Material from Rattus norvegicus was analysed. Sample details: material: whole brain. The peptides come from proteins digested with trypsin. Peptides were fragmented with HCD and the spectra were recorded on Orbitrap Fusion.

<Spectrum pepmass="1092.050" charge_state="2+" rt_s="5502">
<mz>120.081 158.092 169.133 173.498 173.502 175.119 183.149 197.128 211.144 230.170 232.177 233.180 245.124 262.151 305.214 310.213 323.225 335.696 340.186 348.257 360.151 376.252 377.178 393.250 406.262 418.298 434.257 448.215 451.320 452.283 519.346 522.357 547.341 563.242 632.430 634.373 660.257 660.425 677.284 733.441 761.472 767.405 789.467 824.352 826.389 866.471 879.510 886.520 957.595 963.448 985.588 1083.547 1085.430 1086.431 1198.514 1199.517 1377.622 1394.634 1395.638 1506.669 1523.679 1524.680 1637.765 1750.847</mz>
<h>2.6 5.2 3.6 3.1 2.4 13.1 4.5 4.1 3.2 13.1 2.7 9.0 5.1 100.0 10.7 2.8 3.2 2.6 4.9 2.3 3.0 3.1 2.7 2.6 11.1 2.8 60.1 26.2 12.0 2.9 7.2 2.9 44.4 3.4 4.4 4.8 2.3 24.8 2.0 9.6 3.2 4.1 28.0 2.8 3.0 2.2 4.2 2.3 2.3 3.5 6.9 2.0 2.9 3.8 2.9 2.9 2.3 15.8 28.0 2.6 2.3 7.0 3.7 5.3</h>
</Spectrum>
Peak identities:
mz,ion
120.08,immonium F
158.09,y1-NH3
169.13,internal-PV-CO
175.12,y1
197.13,internal-PV
245.12,y2-NH3
262.15,y2
305.21,whole tag
310.21,internal-PVL
340.19,internal-IEP
360.15,y3-NH3
377.18,y3
406.26,a1
434.26,b1
448.22,y4
519.35,a2
547.34,b2
563.24,y5
632.43,a3
660.26,y6-NH3
660.43,b3
677.28,y6
761.47,a4
789.47,b4
824.35,y7
886.52,b5
957.60,a6
985.59,b6
1083.55,parent-NH3^2+
1085.43,y9
1086.43,y9 isotope
1198.51,y10
1199.52,y10 isotope
1394.63,y12
1523.68,y13
Interpretation: [TMTpro]-ELIEPVLTC[Carbamidomethyl]FNDADSR (prob. 0.99)
Molecular formula: C88[13C]7H152N22[15N]2O32S | Monoisotopic mass: 2182.0901 Da | Explained intensity: 73% | Bonds covered: 14 of 15 | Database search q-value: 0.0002 | Protein's organism: Rattus norvegicus | Order not shown by the fragments: T8-C9